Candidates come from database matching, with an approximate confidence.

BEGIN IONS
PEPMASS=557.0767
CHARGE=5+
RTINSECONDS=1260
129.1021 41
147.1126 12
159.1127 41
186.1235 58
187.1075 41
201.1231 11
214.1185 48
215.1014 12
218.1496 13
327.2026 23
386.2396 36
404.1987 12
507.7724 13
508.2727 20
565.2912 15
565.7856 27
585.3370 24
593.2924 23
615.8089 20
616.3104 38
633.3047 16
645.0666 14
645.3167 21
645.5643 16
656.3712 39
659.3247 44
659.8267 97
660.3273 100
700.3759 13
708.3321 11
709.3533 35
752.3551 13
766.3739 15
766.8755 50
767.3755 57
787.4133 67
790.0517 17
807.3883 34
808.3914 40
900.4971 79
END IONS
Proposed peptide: SVEVLMGRNDKDGDYVEKGQLEGSR - 55%; or ESPEVTVSMHSPAGVPVPVDGFSQEAK - 15%
Explained peaks (first sequence): 159.1127: a2, 187.1075: b2, 708.3321: y19^3
Looks chimeric with: NVIMAGGINPK, 2+, precursor 557.31. Ions: 147.1126: y1, 214.1185: b2, 327.2026: b3, 585.3370: y6, 656.3712: y7, 787.4133: y8, 900.4971: y9

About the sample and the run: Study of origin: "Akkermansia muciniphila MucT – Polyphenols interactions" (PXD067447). The origin of the sample is Akkermansia muciniphila ATCC BAA-835. The sample: strain: MucT (ATCC BAA-835); material: cells; medium: basal medium; treatment: vehicle control; time: 12 h. Proteolysis: trypsin. Data were collected with HCD fragmentation on Orbitrap Exploris 480.